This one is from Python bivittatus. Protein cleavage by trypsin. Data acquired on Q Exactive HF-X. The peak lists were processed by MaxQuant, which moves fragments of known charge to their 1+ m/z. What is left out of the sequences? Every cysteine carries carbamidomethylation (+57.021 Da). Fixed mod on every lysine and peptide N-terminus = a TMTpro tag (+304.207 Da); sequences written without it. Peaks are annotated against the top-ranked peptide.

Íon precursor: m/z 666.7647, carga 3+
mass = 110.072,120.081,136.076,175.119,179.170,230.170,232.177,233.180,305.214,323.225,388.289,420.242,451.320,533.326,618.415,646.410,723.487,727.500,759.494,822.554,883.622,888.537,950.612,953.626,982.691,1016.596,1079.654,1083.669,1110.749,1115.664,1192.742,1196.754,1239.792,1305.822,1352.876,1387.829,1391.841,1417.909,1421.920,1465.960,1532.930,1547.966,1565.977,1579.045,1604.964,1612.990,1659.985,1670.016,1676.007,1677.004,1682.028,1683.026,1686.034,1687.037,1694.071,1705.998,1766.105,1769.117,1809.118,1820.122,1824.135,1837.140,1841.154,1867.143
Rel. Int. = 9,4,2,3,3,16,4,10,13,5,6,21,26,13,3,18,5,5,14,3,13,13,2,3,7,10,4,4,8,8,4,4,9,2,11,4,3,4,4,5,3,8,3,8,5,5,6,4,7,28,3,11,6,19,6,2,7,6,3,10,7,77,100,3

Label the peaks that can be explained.
451.320 is y(1), 420.242 is b(1), 646.410 is b(3), 759.494 is b(4), 888.537 is b(5), 305.214 is intact tag, 533.326 is b(2), 883.622 is y(2), 1352.876 is y(6), 1016.596 is b(6), 1239.792 is y(5), 1547.966 is b(8), 1579.045 is y(8), 1110.749 is y(4), 1115.664 is b(7), 982.691 is y(3), 1465.960 is y(7), 618.415 is a(3)

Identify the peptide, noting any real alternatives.
DLLLEQVKK
Probability correct: 99%

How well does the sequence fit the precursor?
The deviation from the calculated m/z of 666.7642 is +0.8 ppm.